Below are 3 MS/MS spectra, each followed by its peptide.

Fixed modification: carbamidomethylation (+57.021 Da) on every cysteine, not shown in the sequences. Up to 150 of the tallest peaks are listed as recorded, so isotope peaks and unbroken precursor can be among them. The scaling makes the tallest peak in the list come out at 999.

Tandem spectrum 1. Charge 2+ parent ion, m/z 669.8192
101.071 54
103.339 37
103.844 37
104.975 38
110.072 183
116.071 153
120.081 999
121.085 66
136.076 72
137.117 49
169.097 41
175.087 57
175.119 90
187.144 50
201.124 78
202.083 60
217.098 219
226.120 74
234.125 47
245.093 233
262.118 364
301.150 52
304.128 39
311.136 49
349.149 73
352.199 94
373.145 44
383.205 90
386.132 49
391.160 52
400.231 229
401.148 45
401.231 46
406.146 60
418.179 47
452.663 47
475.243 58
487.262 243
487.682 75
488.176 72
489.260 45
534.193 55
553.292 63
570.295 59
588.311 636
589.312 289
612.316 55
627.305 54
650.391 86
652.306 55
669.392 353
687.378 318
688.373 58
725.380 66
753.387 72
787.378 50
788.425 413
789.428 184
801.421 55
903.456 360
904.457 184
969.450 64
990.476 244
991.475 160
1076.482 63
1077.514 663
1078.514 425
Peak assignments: y1+ at 175.119; y3+ at 400.231; y4+ at 487.262; y5+ at 588.311; y6+ at 687.378; y7+ at 788.425; y8+ at 903.456; y9+ at 990.476; y10+ at 1077.514; b2+ at 262.118; b3+ at 349.149; y3-NH3+ at 383.205; y5-H2O+ at 570.295; b2-NH3+ at 245.093; a2+ at 234.125; internal TV at 201.124; internal NS at 202.083; internal PQ at 226.120; immonium Q at 101.071; immonium F at 120.081; immonium F M+1 at 121.085; y3+ M+1 at 401.231; y5+ M+1 at 589.312; y7+ M+1 at 789.428; y8+ M+1 at 904.457; y9+ M+1 at 991.475; y10+ M+1 at 1078.514
Proposed peptide: FNSSDTVTSPQR (confidence 99%)
Precursor error: +2.0 ppm | Stretches of unproven order: F1-N2, P10-Q11

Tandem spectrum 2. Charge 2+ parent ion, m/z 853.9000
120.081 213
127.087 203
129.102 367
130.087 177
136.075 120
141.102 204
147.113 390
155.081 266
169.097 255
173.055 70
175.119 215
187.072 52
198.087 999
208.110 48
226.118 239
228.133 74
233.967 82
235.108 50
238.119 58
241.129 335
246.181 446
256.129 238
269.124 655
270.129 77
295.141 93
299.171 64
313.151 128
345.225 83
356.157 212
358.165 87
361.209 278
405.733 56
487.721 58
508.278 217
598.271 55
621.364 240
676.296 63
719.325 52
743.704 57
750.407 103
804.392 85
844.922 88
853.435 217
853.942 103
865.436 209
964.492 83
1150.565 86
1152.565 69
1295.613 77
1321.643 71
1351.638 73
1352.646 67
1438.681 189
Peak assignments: y1+ at 147.113; y2+ at 246.181; y3+ at 361.209; y4+ at 508.278; y5+ at 621.364; y6+ at 750.407; y7+ at 865.436; y8+ at 964.492; y10+ at 1150.565; y13+ at 1351.638; y14+ at 1438.681; b2+ at 198.087; b3+ at 269.124; b4+ at 356.157; y1-H2O+ at 129.102; y1-NH3+ at 130.087; a3+ at 241.129; internal PA-CO at 141.102; internal PA at 169.097; internal GE at 187.072; internal PAS-H2O at 238.119; internal PAS at 256.129; internal PASG at 313.151; immonium F at 120.081; b3+ M+1 at 270.129; y13+ M+1 at 1352.646
Proposed peptide: [Carbamyl]-GPASGGSGEVDELFDVK (confidence 99%)
Precursor error: +3.5 ppm | Stretches of unproven order: G1-P2, G5-S7, G8-E9

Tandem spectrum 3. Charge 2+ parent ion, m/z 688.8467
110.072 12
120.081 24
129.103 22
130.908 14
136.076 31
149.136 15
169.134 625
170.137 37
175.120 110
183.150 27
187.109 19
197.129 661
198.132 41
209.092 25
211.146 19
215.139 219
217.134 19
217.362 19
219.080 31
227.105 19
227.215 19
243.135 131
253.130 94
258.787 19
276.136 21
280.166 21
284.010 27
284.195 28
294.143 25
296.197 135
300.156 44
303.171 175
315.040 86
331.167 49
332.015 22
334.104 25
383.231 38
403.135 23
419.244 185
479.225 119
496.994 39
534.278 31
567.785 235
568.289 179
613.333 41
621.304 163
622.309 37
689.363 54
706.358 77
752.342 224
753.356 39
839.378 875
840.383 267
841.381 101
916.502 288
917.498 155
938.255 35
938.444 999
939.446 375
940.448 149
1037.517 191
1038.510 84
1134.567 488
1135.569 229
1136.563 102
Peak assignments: y1+ at 175.120; y3+ at 419.244; y5+ at 621.304; y6+ at 752.342; y7+ at 839.378; y8+ at 938.444; y9+ at 1037.517; y10+ at 1134.567; y10++ at 567.785; b2+ at 243.135; a2+ at 215.139; internal PV-CO at 169.134; internal VS at 187.109; internal PV at 197.129; internal EP-H2O at 209.092; internal SM at 219.080; internal EP at 227.105; internal PVV at 296.197; internal PVVS at 383.231; internal PV-CO M+1 at 170.137; internal PV M+1 at 198.132; y10++ M+1 at 568.289; y5+ M+1 at 622.309; y7+ M+1 at 840.383; y7+ M+2 at 841.381; y8+ M+1 at 939.446; y8+ M+2 at 940.448; y10+ M+1 at 1135.569; y10+ M+2 at 1136.563
Proposed peptide: LEPVVSMSDMLR (confidence 99%)
Precursor error: -3.7 ppm | Stretches of unproven order: L1-E2, S8-D9, M10-L11

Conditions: The specimen is from Homo sapiens. Precursors were fragmented using HCD.